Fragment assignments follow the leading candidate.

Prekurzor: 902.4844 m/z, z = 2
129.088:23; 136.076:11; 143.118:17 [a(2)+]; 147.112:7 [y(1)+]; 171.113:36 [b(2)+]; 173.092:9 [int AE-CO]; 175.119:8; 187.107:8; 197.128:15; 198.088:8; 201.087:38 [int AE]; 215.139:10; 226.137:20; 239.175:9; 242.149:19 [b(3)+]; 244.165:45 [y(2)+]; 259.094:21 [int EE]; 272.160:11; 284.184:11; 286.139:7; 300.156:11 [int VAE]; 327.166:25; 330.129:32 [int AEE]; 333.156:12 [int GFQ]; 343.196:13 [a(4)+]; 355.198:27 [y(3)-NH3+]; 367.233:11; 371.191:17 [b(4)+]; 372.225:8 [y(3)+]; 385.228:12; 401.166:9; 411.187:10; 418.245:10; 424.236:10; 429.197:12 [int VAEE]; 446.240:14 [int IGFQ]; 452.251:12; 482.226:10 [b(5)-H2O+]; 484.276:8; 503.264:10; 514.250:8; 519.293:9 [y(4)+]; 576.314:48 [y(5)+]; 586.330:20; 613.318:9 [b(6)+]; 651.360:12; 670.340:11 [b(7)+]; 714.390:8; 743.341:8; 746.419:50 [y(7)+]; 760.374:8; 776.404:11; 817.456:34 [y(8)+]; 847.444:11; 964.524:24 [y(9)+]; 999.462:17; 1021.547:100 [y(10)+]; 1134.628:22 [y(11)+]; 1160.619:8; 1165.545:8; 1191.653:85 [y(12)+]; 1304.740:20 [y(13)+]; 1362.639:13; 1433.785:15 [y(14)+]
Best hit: AVAEELGLGFAGIGFQPK
Confidence: confident
PTMs: none | Calculated monoisotopic mass: 1802.9567 Da | Error: -1.4 ppm | Intensity explained: 67% | Backbone bonds with an ion: 15 of 17 | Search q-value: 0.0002 | Precursor neutral mass: 1802.954 Da | Order taken from the database: A1-V2, G12-I13

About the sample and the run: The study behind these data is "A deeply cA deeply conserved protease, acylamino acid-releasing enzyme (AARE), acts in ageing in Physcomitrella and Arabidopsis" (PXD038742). Sample conditions: organism: Physcomitrella patens. Enzyme used for proteolysis: trypsin. Instrument = Q Exactive.